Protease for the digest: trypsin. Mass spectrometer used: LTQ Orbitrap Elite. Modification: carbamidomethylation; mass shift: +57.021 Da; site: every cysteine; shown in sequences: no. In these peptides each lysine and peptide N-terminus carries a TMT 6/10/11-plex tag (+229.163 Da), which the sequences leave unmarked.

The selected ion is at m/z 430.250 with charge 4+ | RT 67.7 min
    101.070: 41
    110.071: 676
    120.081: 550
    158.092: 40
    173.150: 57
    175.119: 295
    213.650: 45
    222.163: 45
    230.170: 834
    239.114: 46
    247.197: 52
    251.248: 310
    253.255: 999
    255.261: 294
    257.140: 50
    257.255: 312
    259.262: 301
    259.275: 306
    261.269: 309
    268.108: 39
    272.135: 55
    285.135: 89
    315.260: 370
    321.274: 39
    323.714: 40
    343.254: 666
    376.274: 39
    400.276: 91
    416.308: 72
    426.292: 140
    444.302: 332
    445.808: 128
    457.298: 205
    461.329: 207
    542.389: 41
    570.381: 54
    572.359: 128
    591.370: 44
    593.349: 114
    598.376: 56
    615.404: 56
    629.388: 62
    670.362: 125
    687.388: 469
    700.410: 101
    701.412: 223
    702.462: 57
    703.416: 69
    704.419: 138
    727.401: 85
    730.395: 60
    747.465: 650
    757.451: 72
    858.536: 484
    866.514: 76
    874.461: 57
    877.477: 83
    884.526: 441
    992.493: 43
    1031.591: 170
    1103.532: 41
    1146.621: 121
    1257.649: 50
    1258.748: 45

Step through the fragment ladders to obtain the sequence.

The uncharged mass of the precursor at m/z 430.250 (4+) is 1716.971 Da.

y series (read from the C-terminus; start 19.018, water plus a proton):
y1 175.119: +156.101 = R
y 747.465: +572.346 = an open gap
y 884.526: +137.061 = H
y 1031.591: +147.065 = F
y 1146.621: +115.030 = D
Intact peptide (MH+) less the final y ion: 571.36 = a gap that could be R + W, after taking off the terminal +229.16

b series, reading in from the N-terminus, initial value a proton (1.007):
b1 343.254: +342.247 = L/I with the terminal +229.16
b2 444.302: +101.048 = T
b3 572.359: +128.057 = Q
b4 687.388: +115.029 = D

What the steps support is LTQDFH[572.346]R; they leave the rest open. Each L may be isoleucine.

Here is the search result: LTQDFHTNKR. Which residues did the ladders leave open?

Gap 572.346 -> TNK(+229.16) (572.349)
Its calculated mass is 1716.968 Da, and the precursor gives 1716.971.

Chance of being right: 99%
Annotated peaks: Q immonium (101.070) | H immonium (110.071) | F immonium (120.081) | y1-17 (158.092) | y1 (175.119) | tag ion (230.170) | internal-HT (239.114) | internal-FH-28 (257.140) | internal-FH (285.135) | a1 (315.260) | y3(2+) (323.714) | b1 (343.254) | a2 (416.308) | b2-18 (426.292) | b2 (444.302) | b3 (572.359) | y3-17 (629.388) | b4-17 (670.362) | b4 (687.388) | y4 (747.465) | y5-18 (866.514) | y5 (884.526) | y6 (1031.591) | y7 (1146.621) | y8-17 (1257.649)